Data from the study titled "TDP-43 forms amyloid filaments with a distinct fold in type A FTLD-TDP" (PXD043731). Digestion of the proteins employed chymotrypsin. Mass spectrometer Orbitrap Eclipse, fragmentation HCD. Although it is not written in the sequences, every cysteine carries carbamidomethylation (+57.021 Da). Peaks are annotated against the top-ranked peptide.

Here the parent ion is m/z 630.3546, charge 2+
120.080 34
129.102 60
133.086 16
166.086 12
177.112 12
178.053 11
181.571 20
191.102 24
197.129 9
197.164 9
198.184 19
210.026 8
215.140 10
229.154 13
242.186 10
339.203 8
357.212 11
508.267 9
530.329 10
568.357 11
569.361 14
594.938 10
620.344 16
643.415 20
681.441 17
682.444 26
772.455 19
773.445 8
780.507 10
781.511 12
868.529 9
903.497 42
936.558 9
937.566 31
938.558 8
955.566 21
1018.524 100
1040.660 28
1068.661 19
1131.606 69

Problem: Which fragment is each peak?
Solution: 530.329 is y(4), 643.415 is y(5), 772.455 is y(6), 903.497 is y(7), 1018.524 is y(8), 1131.606 is y(9), 242.186 is b(2), 357.212 is b(3), 508.267 is b(8) 2+, 339.203 is b(3)-H2O

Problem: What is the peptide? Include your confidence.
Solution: KLDMEIERIL
P(correct): 99%

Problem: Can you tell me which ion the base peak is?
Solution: At m/z 1018.524 the ion is y(8), which denotes the last 8 residues (DMEIERIL), charge 1+.